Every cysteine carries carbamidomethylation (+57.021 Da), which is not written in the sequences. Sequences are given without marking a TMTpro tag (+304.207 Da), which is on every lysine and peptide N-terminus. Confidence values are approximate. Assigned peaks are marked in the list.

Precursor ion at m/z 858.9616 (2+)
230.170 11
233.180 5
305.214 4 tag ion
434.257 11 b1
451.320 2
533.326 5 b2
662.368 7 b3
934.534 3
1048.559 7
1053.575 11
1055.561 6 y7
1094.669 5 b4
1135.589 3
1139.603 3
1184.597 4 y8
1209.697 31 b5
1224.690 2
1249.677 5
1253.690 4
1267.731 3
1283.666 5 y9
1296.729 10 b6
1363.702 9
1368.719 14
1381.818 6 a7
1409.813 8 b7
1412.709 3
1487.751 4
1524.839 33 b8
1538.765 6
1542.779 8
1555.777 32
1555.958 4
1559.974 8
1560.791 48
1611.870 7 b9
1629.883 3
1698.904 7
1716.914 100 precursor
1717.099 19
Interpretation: EVEKN[Deamidated]SIDSS
Conf.: 0.99
Modifications: deamidation on N5
Calculated mass: 1715.9075 Da
Error: +0.7 ppm
Share of listed intensity explained: 52%
Source protein: Large ribosomal subunit protein uL30m (MRPL30, A0A9F2R533)
Residues: 148-157
Protein's organism: Python bivittatus

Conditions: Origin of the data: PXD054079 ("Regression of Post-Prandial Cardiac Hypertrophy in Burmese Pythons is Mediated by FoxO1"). Organism(s): Python bivittatus. Experimental condition: material: heart ventricle tissue; mixed: pooled feeding timepoints (TMT multiplex). Digestion protease: trypsin. Spectra were acquired on Q Exactive HF-X. Fragments with a clear isotope pattern were recalculated as singly charged ions.